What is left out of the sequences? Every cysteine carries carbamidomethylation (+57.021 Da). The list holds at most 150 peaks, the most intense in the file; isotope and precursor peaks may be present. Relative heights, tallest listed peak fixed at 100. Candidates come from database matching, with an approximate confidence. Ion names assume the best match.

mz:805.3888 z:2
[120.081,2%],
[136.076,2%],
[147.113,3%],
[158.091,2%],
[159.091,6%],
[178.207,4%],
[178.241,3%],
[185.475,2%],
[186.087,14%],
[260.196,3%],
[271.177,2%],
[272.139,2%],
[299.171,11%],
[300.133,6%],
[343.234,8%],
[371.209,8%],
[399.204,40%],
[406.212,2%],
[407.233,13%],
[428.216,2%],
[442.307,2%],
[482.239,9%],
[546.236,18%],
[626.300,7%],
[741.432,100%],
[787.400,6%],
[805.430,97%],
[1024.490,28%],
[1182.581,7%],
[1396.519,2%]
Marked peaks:
- 136.076: immonium Y
- 147.113: y1
- 158.091: a2
- 186.087: b2
- 271.177: a3
- 299.171: b3
- 399.204: internal-PGMI
- 406.212: y4
- 428.216: b4
- 626.300: y6
- 1024.490: y10
- 1182.581: y12
Sequence: [Carbamyl]-AALEGTPGMIGYGMAK
P(correct): 0.40
Not ruled out: another sequence or form 0.60
Precursor neutral mass: 1608.763 Da

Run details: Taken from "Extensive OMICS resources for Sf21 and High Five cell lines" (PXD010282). The study's record names Spodoptera frugiperda and Trichoplusia ni. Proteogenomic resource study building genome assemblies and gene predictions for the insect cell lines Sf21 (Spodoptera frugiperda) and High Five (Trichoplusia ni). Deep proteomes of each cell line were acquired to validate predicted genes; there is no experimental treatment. Sample conditions: strain: High Five; material: cells; extract: tryptic peptides, high pH reversed-phase prefractionated; method: MaxQuant Andromeda peak list, HCD FTMS. For digestion, trypsin was used. Fragment peaks have been charge-reduced to 1+ wherever their charge could be determined.